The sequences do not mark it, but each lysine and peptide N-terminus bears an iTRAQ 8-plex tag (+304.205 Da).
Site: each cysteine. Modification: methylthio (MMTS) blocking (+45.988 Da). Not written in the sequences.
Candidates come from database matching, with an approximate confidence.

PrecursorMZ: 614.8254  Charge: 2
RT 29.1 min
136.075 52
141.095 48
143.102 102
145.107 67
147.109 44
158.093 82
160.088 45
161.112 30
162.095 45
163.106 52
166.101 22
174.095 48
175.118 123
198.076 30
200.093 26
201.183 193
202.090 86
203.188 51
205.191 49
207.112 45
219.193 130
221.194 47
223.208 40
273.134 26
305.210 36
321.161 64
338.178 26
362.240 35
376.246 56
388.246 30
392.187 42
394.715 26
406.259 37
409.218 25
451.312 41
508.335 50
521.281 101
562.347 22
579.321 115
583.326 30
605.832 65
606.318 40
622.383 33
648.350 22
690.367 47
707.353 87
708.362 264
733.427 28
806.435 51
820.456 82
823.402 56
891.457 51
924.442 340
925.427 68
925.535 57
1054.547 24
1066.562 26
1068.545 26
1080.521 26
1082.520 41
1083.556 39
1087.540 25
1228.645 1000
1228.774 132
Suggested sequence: TDEGIAYR
Confidence in the match: 99%
PTMs: only the fixed ones; Elemental formula: C46[13C]7H85N14[15N]O18; Theoretical neutral mass: 1227.6402 Da; Matched intensity: 48%; Protein: Peroxiredoxin-2 (PRDX2, P32119); Organism: Homo sapiens; Observed mass: 1227.636 Da; Stretches of unproven order: none
Marked peaks:
| m/z | ion |
|---|---|
| 175.118 | y1 |
| 338.178 | y2 |
| 409.218 | y3 |
| 579.321 | y5 |
| 708.362 | y6 |
| 823.402 | y7 |
| 406.259 | b1 |
| 521.281 | b2 |
| 707.353 | b4 |
| 891.457 | b6 |
| 1054.547 | b7 |
| 158.093 | y1-NH3 |
| 321.161 | y2-NH3 |
| 392.187 | y3-NH3 |
| 690.367 | y6-H2O |
| 605.832 | p-H2O 2+ |
| 606.318 | p-NH3 2+ |
| 1228.645 | p |
| 136.075 | imm Y |
| 305.210 | cleaved tag |

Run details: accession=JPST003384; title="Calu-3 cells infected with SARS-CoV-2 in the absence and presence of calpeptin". The analysed material came from Homo sapiens. Conditions of this sample: strain: Calu-3; material: cells. The enzyme used for digestion was trypsin. Mass spectrometer used: TripleTOF 5600.